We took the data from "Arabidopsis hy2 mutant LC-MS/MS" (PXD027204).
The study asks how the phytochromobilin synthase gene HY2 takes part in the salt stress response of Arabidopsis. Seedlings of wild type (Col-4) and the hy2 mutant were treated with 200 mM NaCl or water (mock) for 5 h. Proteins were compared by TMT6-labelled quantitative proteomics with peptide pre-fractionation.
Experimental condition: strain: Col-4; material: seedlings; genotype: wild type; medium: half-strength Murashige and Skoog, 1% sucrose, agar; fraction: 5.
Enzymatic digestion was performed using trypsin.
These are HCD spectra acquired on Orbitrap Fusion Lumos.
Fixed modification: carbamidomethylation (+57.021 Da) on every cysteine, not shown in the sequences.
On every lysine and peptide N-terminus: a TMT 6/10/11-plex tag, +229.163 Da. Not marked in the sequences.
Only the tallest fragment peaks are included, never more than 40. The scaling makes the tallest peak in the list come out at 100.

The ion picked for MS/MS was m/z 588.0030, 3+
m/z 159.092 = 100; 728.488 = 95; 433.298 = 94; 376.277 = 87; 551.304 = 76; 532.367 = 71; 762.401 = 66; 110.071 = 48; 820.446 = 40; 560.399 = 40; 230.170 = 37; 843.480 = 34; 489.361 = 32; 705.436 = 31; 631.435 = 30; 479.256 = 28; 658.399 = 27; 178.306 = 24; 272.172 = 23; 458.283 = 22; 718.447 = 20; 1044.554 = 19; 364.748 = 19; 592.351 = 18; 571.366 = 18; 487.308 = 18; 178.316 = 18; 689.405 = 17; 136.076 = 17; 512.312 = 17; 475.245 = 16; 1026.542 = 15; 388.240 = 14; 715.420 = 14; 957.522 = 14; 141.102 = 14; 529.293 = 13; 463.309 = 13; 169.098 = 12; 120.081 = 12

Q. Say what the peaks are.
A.
  159.092 imm W
  433.298 y2
  376.277 y1
  532.367 y3
  230.170 intact tag
  843.480 b6
  658.399 b4
  458.283 b2
  718.447 y4
  1044.554 b8
  571.366 b3
  1026.542 b8-H2O
  715.420 b5
  957.522 b7

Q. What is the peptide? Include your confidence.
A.
* IDISGQNSWVGK (0.99)
Probable co-eluting peptide: SAYPNWSPAAIK (3+), giving b2 388.240, y2 489.361, b3 551.304, y3 560.399, y4 631.435, y5 728.488, b5 762.401